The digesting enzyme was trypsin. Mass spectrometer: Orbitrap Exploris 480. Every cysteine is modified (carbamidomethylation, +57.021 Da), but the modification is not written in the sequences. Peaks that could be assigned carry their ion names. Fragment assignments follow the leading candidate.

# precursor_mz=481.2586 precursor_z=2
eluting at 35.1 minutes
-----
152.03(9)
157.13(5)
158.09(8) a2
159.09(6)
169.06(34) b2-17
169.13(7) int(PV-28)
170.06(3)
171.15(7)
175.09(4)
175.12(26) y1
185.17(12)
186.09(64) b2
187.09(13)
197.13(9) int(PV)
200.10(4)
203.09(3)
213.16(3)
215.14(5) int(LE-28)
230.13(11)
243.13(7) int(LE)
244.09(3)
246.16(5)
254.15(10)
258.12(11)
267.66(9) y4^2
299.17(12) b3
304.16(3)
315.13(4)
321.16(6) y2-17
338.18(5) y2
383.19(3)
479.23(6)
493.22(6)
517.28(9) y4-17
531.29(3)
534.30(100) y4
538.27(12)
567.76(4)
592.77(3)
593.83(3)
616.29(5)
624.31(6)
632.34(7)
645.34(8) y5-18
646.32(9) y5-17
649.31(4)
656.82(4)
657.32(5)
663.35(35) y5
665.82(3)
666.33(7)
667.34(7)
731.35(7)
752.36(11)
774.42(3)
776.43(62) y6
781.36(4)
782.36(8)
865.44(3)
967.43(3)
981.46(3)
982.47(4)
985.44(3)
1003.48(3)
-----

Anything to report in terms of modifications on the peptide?
None.

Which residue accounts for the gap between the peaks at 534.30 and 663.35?
The match is glutamate (E): gap 129.05, residue mass 129.04.

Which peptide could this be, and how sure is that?
GQLEPVYR
Confidence: 0.99

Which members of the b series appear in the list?
b2 and b3.

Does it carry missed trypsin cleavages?
The peptide contains none.

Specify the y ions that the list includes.
y1, y2, y4, y5 and y6.

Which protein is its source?
15-cis-phytoene synthase (PSY, Q6J214), residues 230 to 237.